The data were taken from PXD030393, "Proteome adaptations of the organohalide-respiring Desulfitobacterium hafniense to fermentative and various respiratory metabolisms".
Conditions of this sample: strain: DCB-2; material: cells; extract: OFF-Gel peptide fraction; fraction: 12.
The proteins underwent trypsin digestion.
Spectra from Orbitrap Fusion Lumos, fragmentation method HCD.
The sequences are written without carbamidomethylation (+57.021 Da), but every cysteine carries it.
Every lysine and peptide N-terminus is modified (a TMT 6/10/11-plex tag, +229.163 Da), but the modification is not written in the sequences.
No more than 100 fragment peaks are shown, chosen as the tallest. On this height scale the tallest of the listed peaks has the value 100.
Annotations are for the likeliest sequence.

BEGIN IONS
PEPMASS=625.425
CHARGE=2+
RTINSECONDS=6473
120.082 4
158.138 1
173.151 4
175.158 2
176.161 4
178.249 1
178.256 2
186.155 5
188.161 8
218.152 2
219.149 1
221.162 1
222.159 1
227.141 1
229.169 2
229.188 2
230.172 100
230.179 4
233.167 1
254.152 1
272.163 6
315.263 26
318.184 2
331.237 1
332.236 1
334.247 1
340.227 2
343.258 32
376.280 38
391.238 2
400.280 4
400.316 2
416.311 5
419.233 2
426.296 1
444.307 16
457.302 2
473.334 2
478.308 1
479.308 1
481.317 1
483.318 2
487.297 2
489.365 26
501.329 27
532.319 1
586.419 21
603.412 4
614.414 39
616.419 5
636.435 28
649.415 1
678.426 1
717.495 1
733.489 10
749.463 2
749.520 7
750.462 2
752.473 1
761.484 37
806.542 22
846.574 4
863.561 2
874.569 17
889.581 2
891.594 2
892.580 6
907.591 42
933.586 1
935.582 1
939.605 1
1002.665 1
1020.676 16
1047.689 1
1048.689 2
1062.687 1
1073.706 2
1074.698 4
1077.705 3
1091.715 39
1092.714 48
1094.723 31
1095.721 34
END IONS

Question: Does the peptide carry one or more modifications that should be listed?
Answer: No modification to report.

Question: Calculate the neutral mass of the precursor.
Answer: The neutral mass is 1248.835 Da, from (m/z − 1.00728) × 2.

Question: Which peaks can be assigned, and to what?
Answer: {"intact tag": 230.17, "y6": 907.59, "b4": 614.41, "y1": 376.28, "b5": 761.48, "b1": 343.26, "y3": 636.44, "b3": 501.33, "a1": 315.26, "y2": 489.37, "y5": 806.54, "a4": 586.42, "b6": 874.57, "b2": 444.31, "a5": 733.49, "y4": 749.52, "TGL internal": 272.16, "prec-H2O²⁺": 616.42, "a2": 416.31, "a6": 846.57, "immonium F": 120.08, "TGLF internal": 419.23, "a3": 473.33, "b3-H2O": 483.32, "GLF internal": 318.18, "y6-H2O": 889.58, "b2-H2O": 426.30, "TGL-H2O internal": 254.15}

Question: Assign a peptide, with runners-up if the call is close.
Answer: LTGLFLK, probability 0.99

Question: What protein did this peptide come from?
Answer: Ig domain protein (Dhaf_4481, B8FWI4), residues 600 to 606.

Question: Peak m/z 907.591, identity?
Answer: Ion y6 is the peak at m/z 907.591: the last 6 residues (TGLFLK), charge 1+.